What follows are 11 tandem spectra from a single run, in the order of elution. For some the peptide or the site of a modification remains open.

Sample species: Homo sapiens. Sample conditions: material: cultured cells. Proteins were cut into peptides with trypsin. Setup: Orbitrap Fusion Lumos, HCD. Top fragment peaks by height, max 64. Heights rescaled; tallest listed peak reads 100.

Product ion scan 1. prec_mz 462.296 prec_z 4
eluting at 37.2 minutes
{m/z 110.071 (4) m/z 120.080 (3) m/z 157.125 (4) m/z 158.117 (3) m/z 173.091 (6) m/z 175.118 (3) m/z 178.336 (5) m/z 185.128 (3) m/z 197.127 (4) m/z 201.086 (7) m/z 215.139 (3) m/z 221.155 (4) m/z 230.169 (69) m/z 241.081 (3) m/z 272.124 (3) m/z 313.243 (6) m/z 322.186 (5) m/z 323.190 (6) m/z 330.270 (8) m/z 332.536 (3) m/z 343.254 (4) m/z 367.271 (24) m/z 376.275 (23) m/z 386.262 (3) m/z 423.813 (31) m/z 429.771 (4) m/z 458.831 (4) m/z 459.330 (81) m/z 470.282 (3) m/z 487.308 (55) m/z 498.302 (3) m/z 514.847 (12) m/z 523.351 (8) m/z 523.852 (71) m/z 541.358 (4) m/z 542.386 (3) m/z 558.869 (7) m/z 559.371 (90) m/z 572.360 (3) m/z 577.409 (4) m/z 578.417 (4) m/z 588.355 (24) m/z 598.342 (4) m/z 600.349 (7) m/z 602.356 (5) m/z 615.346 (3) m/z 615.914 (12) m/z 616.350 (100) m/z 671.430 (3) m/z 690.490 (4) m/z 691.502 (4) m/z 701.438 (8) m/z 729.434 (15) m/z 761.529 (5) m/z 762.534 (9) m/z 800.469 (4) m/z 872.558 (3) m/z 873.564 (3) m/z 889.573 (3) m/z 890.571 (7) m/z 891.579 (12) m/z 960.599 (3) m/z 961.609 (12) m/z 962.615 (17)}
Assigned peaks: 616.350 b3, 559.371 y6²⁺, 459.330 y4²⁺, 523.852 y5²⁺, 230.169 whole tag, 487.308 b2, 423.813 y3²⁺, 367.271 y2²⁺, 588.355 a3, 376.275 y1, 729.434 b4, 514.847 y5-H2O²⁺, 615.914 y7²⁺, 330.270 a1, 701.438 a4, 201.086 internal AE, 173.091 internal AE-CO, 598.342 b3-H2O, 800.469 b5, 470.282 b2-NH3, 272.124 internal AEA, 185.128 internal LA, 542.386 internal ALK(+229.16), 671.430 y8-H2O²⁺
What it could be:
1. K(+229.16)EELAEALK(+229.16)K(+229.16) (very high, 98%)
Elemental formula: C75[13C]12H151N16[15N]3O23
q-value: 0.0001
Order not shown by the fragments: K1-E2

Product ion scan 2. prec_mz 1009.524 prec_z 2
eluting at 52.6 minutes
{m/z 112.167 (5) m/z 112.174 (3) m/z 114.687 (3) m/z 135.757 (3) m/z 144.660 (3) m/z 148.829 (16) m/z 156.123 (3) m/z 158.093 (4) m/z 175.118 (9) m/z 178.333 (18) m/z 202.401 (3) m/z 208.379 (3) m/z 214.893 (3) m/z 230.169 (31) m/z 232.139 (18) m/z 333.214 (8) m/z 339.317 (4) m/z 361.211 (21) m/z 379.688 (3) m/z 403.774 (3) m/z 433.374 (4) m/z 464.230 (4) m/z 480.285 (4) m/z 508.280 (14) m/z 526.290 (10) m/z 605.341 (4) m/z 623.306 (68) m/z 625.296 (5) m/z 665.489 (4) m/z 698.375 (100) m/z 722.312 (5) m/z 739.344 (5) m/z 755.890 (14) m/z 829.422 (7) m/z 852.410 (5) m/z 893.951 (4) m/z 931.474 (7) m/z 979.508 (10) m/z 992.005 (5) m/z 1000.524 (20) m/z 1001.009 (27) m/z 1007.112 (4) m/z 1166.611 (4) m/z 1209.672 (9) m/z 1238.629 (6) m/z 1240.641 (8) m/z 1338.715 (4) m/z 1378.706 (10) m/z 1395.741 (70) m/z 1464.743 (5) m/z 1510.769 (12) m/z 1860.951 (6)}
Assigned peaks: 698.375 y10²⁺, 1395.741 y10, 623.306 b3, 230.169 whole tag, 1001.009 precursor-NH3²⁺, 361.211 b1, 1000.524 precursor-H2O²⁺, 232.139 y2, 508.280 b2, 755.890 y11²⁺, 1510.769 y11, 1378.706 y10-NH3, 175.118 y1, 1209.672 y8, 333.214 a1, 829.422 b10²⁺, 852.410 y7, 625.296 y5, 739.344 y6, 722.312 y6-NH3, 1166.611 b6, 1338.715 y9, 893.951 b11²⁺, 605.341 y8²⁺, 480.285 a2, 158.093 y1-NH3
What it could be:
1. (+229.16)-MFN(+0.98)GEK(+229.16)INYTEGR (very high, 99%)
Elemental formula: C83[13C]8H142N20[15N]2O27S
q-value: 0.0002
Order not shown by the fragments: Y9-T10

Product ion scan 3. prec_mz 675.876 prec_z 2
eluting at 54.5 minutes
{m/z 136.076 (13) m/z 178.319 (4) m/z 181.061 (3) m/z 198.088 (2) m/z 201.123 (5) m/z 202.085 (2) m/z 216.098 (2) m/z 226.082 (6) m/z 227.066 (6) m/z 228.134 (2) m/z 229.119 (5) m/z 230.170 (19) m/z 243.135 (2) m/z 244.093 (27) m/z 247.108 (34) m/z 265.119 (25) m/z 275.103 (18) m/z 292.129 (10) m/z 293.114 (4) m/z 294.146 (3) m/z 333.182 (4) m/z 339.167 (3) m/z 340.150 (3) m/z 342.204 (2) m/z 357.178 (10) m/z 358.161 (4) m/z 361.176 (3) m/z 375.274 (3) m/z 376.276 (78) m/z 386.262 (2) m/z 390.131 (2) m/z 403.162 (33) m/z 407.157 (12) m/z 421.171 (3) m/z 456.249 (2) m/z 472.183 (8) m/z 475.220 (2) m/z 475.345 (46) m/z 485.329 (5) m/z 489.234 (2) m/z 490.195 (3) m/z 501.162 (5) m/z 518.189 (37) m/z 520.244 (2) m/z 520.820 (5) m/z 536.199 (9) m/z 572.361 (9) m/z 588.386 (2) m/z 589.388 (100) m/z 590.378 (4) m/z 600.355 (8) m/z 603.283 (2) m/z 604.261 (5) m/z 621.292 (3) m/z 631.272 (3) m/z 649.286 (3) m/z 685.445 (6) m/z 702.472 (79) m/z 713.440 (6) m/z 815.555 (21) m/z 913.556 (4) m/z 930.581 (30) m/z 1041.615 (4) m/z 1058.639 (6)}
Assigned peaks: 589.388 y3, 702.472 y4, 376.276 y1, 475.345 y2, 518.189 b4-H2O, 403.162 b3-H2O, 930.581 y6, 244.093 internal QD, 265.119 a2, 815.555 y5, 230.170 whole tag, 275.103 b2-H2O, 136.076 immonium Y, 407.157 internal YQD, 357.178 internal QDL, 292.129 internal YQ, 536.199 b4, 572.361 y3-NH3, 1058.639 y7, 685.445 y4-NH3, 201.123 internal DL-CO, 520.820 y7-H2O²⁺, 229.119 internal DL, 913.556 y6-NH3, 1041.615 y7-NH3, 293.114 b2, 421.171 b3, 621.292 a5, 631.272 b5-H2O, 649.286 b5, 342.204 internal DLL, 228.134 internal LN, 216.098 internal QD-CO, 456.249 internal DLLN, 520.244 internal YQDL
What it could be:
1. EYQDLLNVK(+229.16) (very high, 99%)
Elemental formula: C58[13C]4H100N13[15N]O19
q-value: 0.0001
Order not shown by the fragments: E1-Y2

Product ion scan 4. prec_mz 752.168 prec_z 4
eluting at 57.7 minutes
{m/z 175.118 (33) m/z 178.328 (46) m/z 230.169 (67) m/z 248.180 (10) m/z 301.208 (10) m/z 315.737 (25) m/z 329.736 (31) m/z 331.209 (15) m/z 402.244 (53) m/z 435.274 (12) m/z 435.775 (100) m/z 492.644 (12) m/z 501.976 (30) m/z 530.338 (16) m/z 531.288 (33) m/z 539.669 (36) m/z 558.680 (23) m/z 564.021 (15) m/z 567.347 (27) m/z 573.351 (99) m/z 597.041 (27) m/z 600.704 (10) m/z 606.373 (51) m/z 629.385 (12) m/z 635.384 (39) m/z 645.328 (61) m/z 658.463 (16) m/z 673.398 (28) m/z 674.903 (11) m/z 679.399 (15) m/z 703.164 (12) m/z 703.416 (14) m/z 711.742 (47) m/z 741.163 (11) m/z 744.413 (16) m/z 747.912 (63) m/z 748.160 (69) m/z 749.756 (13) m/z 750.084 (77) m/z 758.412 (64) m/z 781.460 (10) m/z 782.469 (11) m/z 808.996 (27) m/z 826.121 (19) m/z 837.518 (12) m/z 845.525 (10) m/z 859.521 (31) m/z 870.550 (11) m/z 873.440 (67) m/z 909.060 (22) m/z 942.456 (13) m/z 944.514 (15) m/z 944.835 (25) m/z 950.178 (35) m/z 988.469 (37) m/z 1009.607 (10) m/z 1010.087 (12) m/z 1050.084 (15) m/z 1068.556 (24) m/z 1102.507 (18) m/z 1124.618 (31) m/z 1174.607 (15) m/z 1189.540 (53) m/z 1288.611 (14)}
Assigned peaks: 435.775 b4²⁺, 573.351 b9³⁺, 750.084 b14³⁺, 748.160 precursor-NH3⁴⁺ iso1, 873.440 y8, 230.169 whole tag, 758.412 y7, 747.912 precursor-NH3⁴⁺, 645.328 y6, 402.244 y4, 1189.540 y11, 606.373 b10³⁺, 711.742 b13³⁺, 635.384 b11³⁺, 988.469 y9, 539.669 b8³⁺, 175.118 y1, 531.288 y5, 1124.618 b14²⁺, 329.736 b2²⁺, 859.521 b9²⁺, 501.976 b7³⁺, 673.398 b12³⁺, 808.996 b8²⁺, 1068.556 y17²⁺, 909.060 b10²⁺, 1102.507 y10, 658.463 b2, 331.209 y3, 944.514 b20³⁺, 1174.607 y19²⁺, 1288.611 y12, 870.550 b4, 301.208 b1
What it could be:
1. (+229.16)-AK(+229.16)PDFK(+229.16)ELTVSNN(+0.98)DINEAGVR (high, 90%)
2. (+229.16)-AK(+229.16)PDFK(+229.16)ELTVSN(+0.98)NDINEAGVR (very low, 5%)
The site of the modification is ambiguous.
Elemental formula: C123[13C]12H220N31[15N]3O42
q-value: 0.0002
Order not shown by the fragments: P3-D4, F5-E7, G19-V20

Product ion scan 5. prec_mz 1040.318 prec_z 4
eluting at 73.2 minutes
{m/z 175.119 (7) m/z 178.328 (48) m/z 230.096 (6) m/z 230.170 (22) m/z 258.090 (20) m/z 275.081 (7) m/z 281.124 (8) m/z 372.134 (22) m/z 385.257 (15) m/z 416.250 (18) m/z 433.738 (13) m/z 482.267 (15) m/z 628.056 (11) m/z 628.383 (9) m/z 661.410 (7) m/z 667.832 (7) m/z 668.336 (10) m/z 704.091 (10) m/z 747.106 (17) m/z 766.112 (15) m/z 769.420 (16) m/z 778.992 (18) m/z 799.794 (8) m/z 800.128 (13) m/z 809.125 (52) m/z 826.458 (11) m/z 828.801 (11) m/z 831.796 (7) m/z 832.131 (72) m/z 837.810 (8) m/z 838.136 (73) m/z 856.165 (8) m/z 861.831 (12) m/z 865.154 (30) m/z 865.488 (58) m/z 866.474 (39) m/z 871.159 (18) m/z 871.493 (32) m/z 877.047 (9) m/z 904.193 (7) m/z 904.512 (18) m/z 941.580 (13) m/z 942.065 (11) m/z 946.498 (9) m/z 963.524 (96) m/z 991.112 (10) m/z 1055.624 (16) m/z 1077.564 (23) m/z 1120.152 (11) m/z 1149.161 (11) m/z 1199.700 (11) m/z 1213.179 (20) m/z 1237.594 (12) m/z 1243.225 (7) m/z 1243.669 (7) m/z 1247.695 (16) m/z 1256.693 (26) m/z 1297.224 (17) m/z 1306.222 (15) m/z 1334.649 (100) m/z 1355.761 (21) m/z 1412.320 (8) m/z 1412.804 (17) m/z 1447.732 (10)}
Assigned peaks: 1334.649 y12, 963.524 y9, 838.136 b16³⁺, 809.125 b15³⁺, 866.474 y8, 871.493 b17³⁺ iso1, 1256.693 b16²⁺, 1077.564 y10, 372.134 internal PC(+57.02)N, 230.170 whole tag, 1355.761 b18²⁺, 258.090 internal PC(+57.02), 1213.179 b15²⁺, 778.992 b7²⁺, 416.250 b1, 871.159 b17³⁺, 747.106 b13³⁺, 1297.224 b17-H2O²⁺, 1247.695 b16-H2O²⁺, 1055.624 b12²⁺, 769.420 y7, 766.112 b14³⁺, 482.267 y9²⁺, 1306.222 b17²⁺, 385.257 y3, 433.738 y8²⁺, 941.580 b10²⁺, 1237.594 y11, 1199.700 b6, 1120.152 b13²⁺, 628.056 b10³⁺, 668.336 y12²⁺ iso1, 704.091 b12³⁺, 1447.732 y13, 991.112 b11²⁺, 946.498 y9-NH3, 877.047 b9²⁺, 1412.320 b19²⁺, 667.832 y12²⁺, 904.193 b18³⁺, 175.119 y1, 275.081 internal C(+57.02)N, 230.096 internal PC(+57.02)-CO
What it could be:
1. (+229.16)-WPK(+229.16)ETVK(+229.16)PVEVEEGESVVLPC(+57.02)NPPPSAEPLR via the M+1 peak (very high, 99%)
Elemental formula: C179[13C]12H305N42[15N]3O55S
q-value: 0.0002
Order not shown by the fragments: P2-V6, P8-V9, P25-E28, P29-L30

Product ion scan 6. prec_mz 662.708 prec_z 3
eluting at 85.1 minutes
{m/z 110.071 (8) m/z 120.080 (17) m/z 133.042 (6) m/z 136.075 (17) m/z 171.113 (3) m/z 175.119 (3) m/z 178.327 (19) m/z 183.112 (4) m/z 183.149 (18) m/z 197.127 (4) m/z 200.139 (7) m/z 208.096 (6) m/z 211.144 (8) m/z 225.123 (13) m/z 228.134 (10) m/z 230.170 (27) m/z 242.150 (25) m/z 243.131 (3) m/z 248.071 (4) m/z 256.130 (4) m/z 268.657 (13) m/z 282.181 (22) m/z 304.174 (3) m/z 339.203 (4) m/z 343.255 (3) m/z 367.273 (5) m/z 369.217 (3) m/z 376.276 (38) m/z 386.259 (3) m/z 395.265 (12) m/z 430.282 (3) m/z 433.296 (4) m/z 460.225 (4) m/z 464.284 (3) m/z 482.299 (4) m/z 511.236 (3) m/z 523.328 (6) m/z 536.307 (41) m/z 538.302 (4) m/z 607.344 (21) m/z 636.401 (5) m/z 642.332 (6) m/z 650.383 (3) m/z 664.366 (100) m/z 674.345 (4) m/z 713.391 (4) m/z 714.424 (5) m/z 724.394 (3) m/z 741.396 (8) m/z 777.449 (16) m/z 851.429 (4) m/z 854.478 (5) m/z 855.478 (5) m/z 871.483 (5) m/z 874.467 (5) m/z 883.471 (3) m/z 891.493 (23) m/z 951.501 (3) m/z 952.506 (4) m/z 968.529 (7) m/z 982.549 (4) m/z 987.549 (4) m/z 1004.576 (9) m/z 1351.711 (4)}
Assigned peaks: 664.366 y4, 536.307 y2, 376.276 y1, 230.170 whole tag, 242.150 b2, 891.493 y6, 282.181 internal PIA, 607.344 y3, 183.149 internal PI-CO, 777.449 y5, 268.657 y2²⁺, 225.123 b2-NH3, 395.265 internal PIAL, 228.134 internal LN, 1004.576 y7, 211.144 internal PI, 200.139 internal LN-CO, 133.042 immonium C(cam), 523.328 b5, 642.332 internal PIALSC(+57.02), 855.478 a8, 874.467 y6-NH3, 460.225 internal LSC(+57.02)V, 482.299 internal PIALS, 248.071 internal SC(+57.02), 987.549 y7-NH3, 339.203 b3, 171.113 internal IG, 883.471 b8, 304.174 y3²⁺
What it could be:
1. LQPIALSC(+57.02)VLNIGAC(+57.02)K(+229.16) (very high, 99%)
Elemental formula: C84[13C]4H153N22[15N]O24S2
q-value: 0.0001
Order not shown by the fragments: L1-Q2, I4-A5, L6-C8

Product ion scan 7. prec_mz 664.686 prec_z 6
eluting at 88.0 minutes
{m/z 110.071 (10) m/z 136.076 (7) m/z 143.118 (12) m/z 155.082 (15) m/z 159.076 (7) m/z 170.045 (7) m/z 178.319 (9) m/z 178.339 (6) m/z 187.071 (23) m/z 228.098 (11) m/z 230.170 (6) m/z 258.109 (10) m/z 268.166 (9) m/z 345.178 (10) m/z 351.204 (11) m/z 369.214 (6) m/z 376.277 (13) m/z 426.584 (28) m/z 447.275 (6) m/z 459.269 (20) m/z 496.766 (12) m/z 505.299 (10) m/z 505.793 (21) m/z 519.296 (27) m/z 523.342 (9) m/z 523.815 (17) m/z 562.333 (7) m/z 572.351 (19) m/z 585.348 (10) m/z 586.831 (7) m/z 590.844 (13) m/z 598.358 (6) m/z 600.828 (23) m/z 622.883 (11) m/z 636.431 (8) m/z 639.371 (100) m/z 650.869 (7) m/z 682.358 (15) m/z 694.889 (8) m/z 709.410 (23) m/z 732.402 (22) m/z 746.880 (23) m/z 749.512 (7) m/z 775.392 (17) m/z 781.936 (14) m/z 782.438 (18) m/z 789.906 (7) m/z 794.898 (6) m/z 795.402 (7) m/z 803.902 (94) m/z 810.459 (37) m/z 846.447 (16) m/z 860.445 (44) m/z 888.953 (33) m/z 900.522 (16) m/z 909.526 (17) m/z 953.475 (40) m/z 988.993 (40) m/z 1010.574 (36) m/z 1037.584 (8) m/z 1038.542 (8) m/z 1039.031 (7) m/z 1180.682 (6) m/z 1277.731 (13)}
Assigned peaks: 639.371 y12²⁺, 803.902 b12²⁺, 860.445 b13²⁺, 953.475 b15²⁺, 988.993 b16²⁺, 810.459 y7, 1010.574 y9, 888.953 b14²⁺, 426.584 y12³⁺, 519.296 b7²⁺, 187.071 internal EG, 709.410 y6, 746.880 b10²⁺, 600.828 b8²⁺, 732.402 y14²⁺, 505.793 y9²⁺, 459.269 y4, 572.351 y5, 782.438 y15²⁺ iso1, 775.392 b11²⁺, 909.526 y8, 900.522 b6, 155.082 internal PG, 682.358 b9²⁺, 781.936 y15²⁺, 590.844 y11²⁺, 1277.731 y12, 345.178 internal AVSS, 110.071 immonium H, 258.109 internal GEA, 268.166 internal PGI, 1037.584 b7, 694.889 y13-H2O²⁺, 562.333 y10²⁺, 159.076 internal SA, 795.402 b12-H2O²⁺ iso1, 136.076 immonium Y, 369.214 internal PGIT, 1180.682 y11, 230.170 whole tag, 794.898 b12-H2O²⁺
What it could be:
1. (+229.16)-ILTVEDHYYEGGIGEAVSSAVVGEPGITVTHLAVNR via the M+1 peak (very high, 99%)
Elemental formula: C174[13C]4H282N45[15N]O57
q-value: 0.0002
Order not shown by the fragments: I1-D6, V17-V21, G23-E24, A33-R36

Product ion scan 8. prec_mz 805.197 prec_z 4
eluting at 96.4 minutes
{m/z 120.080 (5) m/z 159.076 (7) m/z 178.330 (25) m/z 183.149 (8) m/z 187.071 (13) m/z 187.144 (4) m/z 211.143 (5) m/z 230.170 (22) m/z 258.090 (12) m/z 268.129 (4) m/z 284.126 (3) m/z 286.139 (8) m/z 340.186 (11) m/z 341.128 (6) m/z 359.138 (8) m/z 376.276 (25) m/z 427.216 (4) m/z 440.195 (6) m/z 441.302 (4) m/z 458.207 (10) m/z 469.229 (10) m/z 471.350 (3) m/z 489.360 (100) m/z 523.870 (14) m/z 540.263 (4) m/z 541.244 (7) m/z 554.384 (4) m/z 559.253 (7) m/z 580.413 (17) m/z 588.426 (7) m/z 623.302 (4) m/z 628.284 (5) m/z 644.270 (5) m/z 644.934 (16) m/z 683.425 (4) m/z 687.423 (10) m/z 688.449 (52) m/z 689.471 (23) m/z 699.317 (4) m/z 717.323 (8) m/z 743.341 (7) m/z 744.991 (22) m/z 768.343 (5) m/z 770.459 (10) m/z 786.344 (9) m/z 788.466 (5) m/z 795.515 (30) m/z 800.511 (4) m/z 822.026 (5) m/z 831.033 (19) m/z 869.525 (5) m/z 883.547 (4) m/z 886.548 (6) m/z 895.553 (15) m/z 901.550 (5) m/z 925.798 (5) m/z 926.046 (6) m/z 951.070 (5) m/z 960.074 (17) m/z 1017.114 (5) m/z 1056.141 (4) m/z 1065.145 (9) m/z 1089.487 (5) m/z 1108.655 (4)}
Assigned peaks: 489.360 y2, 688.449 y8²⁺, 795.515 y10²⁺, 376.276 y1, 689.471 y4, 744.991 y9²⁺, 230.170 whole tag, 831.033 y11²⁺, 580.413 y6²⁺, 960.074 y13²⁺, 644.934 y7²⁺, 895.553 y12²⁺, 523.870 y5²⁺, 187.071 b2, 258.090 internal PC(+57.02), 340.186 internal PLE, 469.229 internal PLEE, 458.207 internal VPC(+57.02)T, 687.423 internal SELK(+229.16), 1065.145 y15²⁺, 359.138 internal PC(+57.02)T, 183.149 internal PL-CO, 286.139 b3, 743.341 b7, 559.253 internal PC(+57.02)TVT, 588.426 y3, 159.076 a2, 886.548 y12-H2O²⁺, 341.128 internal PC(+57.02)T-H2O, 644.270 b6, 822.026 y11-H2O²⁺, 1089.487 b11, 951.070 y13-H2O²⁺, 211.143 internal PL, 427.216 internal SPLE, 1108.655 y16²⁺, 268.129 b3-H2O, 1056.141 y15-H2O²⁺, 540.263 internal PLEEA, 471.350 y2-H2O
What it could be:
1. GEVPC(+57.02)TVTSASPLEEATLSELK(+229.16)TVLK(+229.16) (very high, 99%)
Elemental formula: C135[13C]8H243N31[15N]2O47S
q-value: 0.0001
Order not shown by the fragments: G1-E2, P4-T6, T8-A10, P12-L13

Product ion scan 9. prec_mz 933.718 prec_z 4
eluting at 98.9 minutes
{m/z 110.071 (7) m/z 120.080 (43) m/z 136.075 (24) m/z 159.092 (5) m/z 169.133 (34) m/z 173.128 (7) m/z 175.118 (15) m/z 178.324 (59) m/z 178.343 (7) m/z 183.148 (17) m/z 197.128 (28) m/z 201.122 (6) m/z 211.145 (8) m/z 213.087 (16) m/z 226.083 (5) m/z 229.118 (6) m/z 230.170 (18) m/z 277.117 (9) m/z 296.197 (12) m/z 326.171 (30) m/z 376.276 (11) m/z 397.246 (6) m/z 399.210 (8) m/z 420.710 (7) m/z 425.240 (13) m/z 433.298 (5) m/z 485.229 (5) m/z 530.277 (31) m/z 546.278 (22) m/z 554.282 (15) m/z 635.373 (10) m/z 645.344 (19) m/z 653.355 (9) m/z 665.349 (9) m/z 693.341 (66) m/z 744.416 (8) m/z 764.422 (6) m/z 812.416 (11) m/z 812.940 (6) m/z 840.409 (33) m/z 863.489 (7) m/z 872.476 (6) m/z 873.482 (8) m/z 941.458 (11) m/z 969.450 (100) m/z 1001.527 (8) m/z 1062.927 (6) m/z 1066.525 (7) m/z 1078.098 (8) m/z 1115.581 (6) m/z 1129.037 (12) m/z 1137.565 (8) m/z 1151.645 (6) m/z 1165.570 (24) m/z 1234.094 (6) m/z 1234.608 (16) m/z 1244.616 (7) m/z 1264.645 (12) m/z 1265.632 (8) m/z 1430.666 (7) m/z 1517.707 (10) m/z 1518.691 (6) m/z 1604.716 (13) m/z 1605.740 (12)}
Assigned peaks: 969.450 b6, 693.341 b4, 120.080 immonium F, 169.133 internal PV-CO, 840.409 b5, 530.277 b3, 326.171 internal EPV, 197.128 internal PV, 136.075 immonium Y, 1165.570 b8, 546.278 y4, 645.344 y5, 230.170 whole tag, 183.148 internal PL-CO, 213.087 internal PD, 175.118 y1, 554.282 internal PDLVE, 425.240 internal EPVV, 1604.716 y14, 296.197 internal PVV, 1129.037 y20²⁺, 1264.645 b9, 941.458 a6, 812.416 a5, 635.373 internal PLPDLV, 1517.707 y13, 653.355 internal PDLVEV, 665.349 a4, 277.117 internal FE, 1001.527 y8, 744.416 y6, 399.210 y3, 211.145 internal PL, 873.482 y7 iso1, 1244.616 y10, 110.071 immonium H, 1430.666 y12, 872.476 y7, 229.118 internal DL, 201.122 internal DL-CO, 1234.094 y22²⁺
What it could be:
1. (+229.16)-DGQYFEPVVPLPDLVEVSSGEENEQVVFSHR via the M+1 peak (very high, 99%)
Elemental formula: C164[13C]4H253N40[15N]O55
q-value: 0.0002
Order not shown by the fragments: D1-Q3, P7-V8, P10-L11, P12-V17, G20-E21, E22-N23, S29-H30

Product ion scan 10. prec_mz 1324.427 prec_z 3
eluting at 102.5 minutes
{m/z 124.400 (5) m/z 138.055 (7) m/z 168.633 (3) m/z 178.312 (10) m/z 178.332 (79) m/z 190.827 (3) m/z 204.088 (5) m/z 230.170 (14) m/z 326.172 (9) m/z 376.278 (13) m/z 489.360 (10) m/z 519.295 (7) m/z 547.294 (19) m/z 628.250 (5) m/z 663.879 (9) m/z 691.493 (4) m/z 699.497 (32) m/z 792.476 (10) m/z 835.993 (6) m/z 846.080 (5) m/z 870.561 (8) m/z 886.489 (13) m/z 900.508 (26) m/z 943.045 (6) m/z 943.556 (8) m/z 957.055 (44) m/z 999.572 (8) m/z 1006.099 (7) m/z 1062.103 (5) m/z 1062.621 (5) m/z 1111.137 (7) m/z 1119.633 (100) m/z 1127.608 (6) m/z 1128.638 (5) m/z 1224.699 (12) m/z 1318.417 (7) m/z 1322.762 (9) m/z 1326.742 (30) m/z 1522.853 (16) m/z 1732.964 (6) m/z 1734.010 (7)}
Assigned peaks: 1119.633 b16²⁺, 957.055 b13²⁺, 699.497 y4, 1326.742 y10, 900.508 b12²⁺, 547.294 b3, 1522.853 y12, 230.170 whole tag, 886.489 b6, 376.278 y1, 1224.699 b18²⁺, 792.476 b10²⁺, 489.360 y2, 663.879 y10²⁺, 1322.762 b20²⁺, 326.172 internal PLD, 870.561 y6, 999.572 b7, 1318.417 precursor-NH3³⁺, 519.295 a3, 1111.137 b16-NH3²⁺, 1127.608 b8, 835.993 b11²⁺, 1732.964 b28-NH3²⁺, 1062.103 b15²⁺, 1128.638 y8
What it could be:
1. (+229.16)-STEPELIQVK(+229.16)SELPLDPLPVPTEEGNPLLK(+229.16) via the M+1 peak (very high, 99%)
Elemental formula: C172[13C]12H304N37[15N]3O55
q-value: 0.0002
Order not shown by the fragments: S1-E3, P4-L6, V9-K10, P14-L15, P17-L18, P19-V20, P21-T22, G25-N26, P27-L28

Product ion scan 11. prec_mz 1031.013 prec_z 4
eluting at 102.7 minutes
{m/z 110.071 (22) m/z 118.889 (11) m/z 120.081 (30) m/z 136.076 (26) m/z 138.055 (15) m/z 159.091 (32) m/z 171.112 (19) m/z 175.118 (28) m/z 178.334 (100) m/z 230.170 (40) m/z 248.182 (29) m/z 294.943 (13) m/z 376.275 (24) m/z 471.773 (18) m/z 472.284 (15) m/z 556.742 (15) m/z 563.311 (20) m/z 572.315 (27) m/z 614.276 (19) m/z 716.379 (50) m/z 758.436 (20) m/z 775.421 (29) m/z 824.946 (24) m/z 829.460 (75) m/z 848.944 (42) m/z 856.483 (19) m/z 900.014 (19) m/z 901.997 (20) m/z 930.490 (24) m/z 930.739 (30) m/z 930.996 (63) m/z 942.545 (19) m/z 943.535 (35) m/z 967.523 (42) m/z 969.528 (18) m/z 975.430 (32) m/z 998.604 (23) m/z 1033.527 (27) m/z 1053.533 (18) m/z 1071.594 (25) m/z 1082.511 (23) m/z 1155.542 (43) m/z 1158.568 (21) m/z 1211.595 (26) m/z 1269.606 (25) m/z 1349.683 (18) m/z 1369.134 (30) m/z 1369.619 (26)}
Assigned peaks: 829.460 b6, 716.379 b5, 230.170 whole tag, 975.430 y17²⁺, 120.081 immonium F, 175.118 y1, 1211.595 y21²⁺, 942.545 b7
What it could be:
1. (+229.16)-DQTAALLNSAGLGAADLFVLPANC(+57.02)GSSDGC(+57.02)EELERLR via the M+1 peak (low, 60%)